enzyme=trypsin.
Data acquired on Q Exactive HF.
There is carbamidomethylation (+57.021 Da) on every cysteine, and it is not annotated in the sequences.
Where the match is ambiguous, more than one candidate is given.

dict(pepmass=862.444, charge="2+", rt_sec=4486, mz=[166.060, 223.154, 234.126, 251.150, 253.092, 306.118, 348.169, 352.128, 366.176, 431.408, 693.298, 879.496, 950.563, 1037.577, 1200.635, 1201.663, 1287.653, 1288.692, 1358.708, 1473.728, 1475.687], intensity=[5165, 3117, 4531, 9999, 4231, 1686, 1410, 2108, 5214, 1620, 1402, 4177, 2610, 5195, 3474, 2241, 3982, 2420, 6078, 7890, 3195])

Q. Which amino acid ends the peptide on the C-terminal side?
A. The residue is arginine (R).

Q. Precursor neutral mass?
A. 1722.873 Da = 2 × (m/z − 1.00728).

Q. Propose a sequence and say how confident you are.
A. IHDASYSAPIFVTFR
Confidence: high

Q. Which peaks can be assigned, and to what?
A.
879.496  y7
1037.577  y9
1200.635  y10
1287.653  y11
1358.708  y12
1473.728  y13
251.150  b2
366.176  b3
348.169  b3-H2O
223.154  a2
253.092  internal HD